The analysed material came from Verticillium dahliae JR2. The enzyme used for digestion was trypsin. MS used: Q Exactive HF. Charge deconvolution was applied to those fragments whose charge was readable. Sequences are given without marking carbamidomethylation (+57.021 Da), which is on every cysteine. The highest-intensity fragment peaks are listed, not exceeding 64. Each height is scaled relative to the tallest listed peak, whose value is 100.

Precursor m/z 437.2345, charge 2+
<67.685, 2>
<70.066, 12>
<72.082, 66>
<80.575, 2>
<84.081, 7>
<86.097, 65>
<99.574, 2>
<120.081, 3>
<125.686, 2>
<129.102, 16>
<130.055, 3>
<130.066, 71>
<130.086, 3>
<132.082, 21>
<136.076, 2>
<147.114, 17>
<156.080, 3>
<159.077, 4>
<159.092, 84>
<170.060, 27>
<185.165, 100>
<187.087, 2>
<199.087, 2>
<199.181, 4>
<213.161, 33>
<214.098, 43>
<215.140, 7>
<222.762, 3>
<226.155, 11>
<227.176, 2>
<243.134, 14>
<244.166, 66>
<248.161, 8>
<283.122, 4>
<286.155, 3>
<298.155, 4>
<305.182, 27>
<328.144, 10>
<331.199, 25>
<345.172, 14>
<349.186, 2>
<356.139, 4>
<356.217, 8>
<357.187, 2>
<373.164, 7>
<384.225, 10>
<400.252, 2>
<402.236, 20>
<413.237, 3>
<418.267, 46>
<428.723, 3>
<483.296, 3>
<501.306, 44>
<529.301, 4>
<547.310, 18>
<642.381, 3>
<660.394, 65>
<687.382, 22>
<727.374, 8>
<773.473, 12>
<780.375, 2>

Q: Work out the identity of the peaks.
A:
- 147.114: y1
- 244.166: y2
- 331.199: y3
- 402.236: y4
- 501.306: y5
- 687.382: y6
- 373.164: b2
- 129.102: y1-H2O
- 130.086: y1-NH3
- 226.155: y2-H2O
- 384.225: y4-H2O
- 483.296: y5-H2O
- 345.172: a2
- 428.723: precursor-NH3^2+
- 70.066: imm P
- 72.082: imm V
- 84.081: imm K-NH3
- 159.092: imm W

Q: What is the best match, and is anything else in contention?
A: WWVASPK
Confidence: near certain